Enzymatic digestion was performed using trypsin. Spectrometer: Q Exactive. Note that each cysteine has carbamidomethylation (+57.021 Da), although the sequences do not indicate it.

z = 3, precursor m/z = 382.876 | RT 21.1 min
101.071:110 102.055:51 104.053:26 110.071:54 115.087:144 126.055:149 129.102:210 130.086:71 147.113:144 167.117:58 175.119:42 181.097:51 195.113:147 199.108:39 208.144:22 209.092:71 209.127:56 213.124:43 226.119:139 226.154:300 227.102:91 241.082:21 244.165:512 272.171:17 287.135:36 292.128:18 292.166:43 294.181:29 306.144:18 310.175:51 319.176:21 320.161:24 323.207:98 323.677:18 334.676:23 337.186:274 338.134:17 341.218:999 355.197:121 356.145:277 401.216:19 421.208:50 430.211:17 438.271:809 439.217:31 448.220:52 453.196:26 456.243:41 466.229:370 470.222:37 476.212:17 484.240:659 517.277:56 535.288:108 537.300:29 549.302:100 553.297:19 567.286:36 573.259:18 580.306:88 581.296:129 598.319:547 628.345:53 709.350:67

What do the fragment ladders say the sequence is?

The precursor appears at m/z 382.876 with charge 3+; its neutral mass is 1145.606 Da.

In the y series, reading runs from the C-terminus and begins at water plus a proton (19.018):
y1 147.113: +128.095 = K
y2 244.165: +97.052 = P
y3 341.218: +97.053 = P
y4 438.271: +97.053 = P
From the final y ion to the whole peptide (MH+): 708.34 = a gap of unknown composition

Beginning at a proton (1.007), read the b ions from the N-terminus:
b2 226.154: +225.147 = tentatively K + P, order unknown
b3 355.197: +129.043 = E
b4 484.240: +129.043 = E
b5 581.296: +97.056 = P
b6 709.350: +128.054 = Q

Putting the steps together: [225.147]EEPQPPPK. This is not a full sequence.

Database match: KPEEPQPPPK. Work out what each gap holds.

225.147: KP, 225.148 by calculation
Whole peptide: calculated 1145.608 Da, measured 1145.606.

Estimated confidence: 99%
Peak assignments: 101.071 [immonium Q] | 102.055 [immonium E] | 129.102 [y1-H2O] | 130.086 [y1-NH3] | 147.113 [y1] | 167.117 [internal-PP-CO] | 195.113 [internal-PP] | 199.108 [internal-PE-CO] | 208.144 [b2-H2O] | 209.092 [internal-PE-H2O] | 209.127 [b2-NH3] | 226.119 [internal-PQ] | 226.154 [b2] | 227.102 [internal-PE] | 244.165 [y2] | 292.166 [internal-PPP] | 323.207 [y3-H2O] | 323.677 [y6-NH3 2+] | 337.186 [b3-H2O] | 338.134 [internal-PEE-H2O] | 341.218 [y3] | 355.197 [b3] | 356.145 [internal-PEE] | 438.271 [y4] | 453.196 [internal-PEEP] | 456.243 [a4] | 466.229 [b4-H2O] | 484.240 [b4] | 517.277 [internal-PQPPP] | 549.302 [y5-NH3] | 553.297 [a5] | 581.296 [b5] | 709.350 [b6]